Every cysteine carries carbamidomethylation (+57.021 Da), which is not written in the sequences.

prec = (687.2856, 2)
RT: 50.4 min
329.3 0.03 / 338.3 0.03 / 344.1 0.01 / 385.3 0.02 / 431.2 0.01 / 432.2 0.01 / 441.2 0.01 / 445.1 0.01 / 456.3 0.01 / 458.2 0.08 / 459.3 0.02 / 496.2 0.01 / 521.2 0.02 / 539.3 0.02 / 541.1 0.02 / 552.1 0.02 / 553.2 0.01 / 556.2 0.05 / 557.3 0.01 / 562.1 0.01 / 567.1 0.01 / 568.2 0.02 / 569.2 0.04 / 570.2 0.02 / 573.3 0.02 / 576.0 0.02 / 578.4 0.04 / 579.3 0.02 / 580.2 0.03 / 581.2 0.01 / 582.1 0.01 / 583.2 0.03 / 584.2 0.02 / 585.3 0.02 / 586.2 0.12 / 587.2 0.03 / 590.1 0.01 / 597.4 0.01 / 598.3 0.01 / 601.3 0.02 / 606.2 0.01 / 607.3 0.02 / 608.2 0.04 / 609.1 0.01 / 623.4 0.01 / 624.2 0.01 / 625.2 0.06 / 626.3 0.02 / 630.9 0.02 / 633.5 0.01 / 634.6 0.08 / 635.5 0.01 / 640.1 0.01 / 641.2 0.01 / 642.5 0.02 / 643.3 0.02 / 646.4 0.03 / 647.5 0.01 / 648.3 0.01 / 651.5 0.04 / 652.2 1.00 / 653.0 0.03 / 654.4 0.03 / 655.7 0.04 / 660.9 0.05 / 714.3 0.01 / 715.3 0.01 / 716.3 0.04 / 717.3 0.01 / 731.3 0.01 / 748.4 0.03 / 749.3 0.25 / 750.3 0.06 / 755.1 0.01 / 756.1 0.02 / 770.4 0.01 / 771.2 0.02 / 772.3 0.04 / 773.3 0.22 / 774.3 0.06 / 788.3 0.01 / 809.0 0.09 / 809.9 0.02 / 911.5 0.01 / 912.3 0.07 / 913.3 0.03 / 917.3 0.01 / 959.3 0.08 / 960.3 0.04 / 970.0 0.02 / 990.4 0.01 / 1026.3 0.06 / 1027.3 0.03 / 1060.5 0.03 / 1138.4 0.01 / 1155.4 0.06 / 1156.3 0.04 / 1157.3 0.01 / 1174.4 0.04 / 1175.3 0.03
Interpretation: SMENYYQESGR(+10.01)
Confidence in the match: very high
Modifications: a heavy SILAC label on R11; Molecular formula: C50[13C]6H82N12[15N]4O22S; Calculated monoisotopic mass: 1372.5593 Da; Matched intensity: 25%; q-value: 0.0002; Taxon: Homo sapiens; Neutral mass: 1372.557 Da; Stretches of unproven order: S1-M2, S9-R11
Fragment matches: 329.3 (y3) | 458.2 (y4) | 459.3 (y4 isotope) | 568.2 (y5-H2O) | 586.2 (y5) | 587.2 (y5 isotope) | 608.2 (b5-NH3) | 609.1 (b5-NH3 isotope) | 625.2 (b5) | 626.3 (b5 isotope) | 749.3 (y6) | 750.3 (y6 isotope) | 912.3 (y7) | 913.3 (y7 isotope) | 1026.3 (y8) | 1155.4 (y9) | 1156.3 (y9 isotope)

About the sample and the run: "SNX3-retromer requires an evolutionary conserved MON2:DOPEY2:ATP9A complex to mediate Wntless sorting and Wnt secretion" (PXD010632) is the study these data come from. Sample: Homo sapiens. Sample details: strain: RPE-1; material: cell lysate; extract: GFP nanotrap immunoprecipitation; silac channels: GFP (light), GFP-SNX3 (medium), GFP-SNX12 (heavy). Protein digestion was performed with trypsin. Fragmentation: CID; instrument: LTQ Orbitrap Velos. Fragment masses are of low resolution, good to about 0.5 m/z.